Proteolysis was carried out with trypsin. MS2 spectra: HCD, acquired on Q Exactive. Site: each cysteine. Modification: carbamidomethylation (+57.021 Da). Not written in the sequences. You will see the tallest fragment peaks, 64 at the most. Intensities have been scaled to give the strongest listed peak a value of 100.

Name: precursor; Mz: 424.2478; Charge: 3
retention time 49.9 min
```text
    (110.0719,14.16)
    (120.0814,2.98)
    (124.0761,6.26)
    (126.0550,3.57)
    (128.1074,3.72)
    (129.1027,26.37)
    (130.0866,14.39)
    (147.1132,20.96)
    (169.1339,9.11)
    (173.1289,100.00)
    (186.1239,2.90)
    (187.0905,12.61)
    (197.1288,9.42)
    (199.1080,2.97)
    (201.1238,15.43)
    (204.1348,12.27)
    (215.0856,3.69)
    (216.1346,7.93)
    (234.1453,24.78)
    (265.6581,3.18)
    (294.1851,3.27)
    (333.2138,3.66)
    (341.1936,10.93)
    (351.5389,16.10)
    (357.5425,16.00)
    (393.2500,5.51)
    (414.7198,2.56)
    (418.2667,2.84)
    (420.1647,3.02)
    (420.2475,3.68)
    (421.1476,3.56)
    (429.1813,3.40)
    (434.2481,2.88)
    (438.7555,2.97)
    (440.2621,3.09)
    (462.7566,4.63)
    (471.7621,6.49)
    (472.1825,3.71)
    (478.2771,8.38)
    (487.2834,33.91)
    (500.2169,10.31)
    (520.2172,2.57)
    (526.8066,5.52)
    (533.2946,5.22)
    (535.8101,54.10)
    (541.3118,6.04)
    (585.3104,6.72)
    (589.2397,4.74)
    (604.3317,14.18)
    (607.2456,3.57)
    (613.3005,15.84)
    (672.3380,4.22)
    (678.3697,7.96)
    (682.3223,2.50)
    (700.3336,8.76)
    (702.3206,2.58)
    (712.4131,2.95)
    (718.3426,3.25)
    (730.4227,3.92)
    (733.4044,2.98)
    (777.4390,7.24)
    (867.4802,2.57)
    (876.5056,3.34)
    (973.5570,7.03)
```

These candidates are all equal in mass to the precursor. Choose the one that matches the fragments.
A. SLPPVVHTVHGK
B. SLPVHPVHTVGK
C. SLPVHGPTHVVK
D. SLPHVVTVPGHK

Option: A; peptide: SLPPVVHTVHGK.

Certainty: 0.99
Fragment annotation: y1 = 147.1132; y2 = 204.1348; y3 = 341.1936; y4 = 440.2621; y5 = 541.3118; y6 = 678.3697; y7 = 777.4390; y8 = 876.5056; y8(2+) = 438.7555; y9 = 973.5570; y9(2+) = 487.2834; y10(2+) = 535.8101; y10(3+) = 357.5425; b2 = 201.1238; b7 = 730.4227; y1-H2O = 129.1027; y1-NH3 = 130.0866; y2-H2O = 186.1239; y9-H2O(2+) = 478.2771; y10-H2O(2+) = 526.8066; b7-H2O = 712.4131; a2 = 173.1289; int PV-CO = 169.1339; int PV = 197.1288; int PPVV = 393.2500; imm. H = 110.0719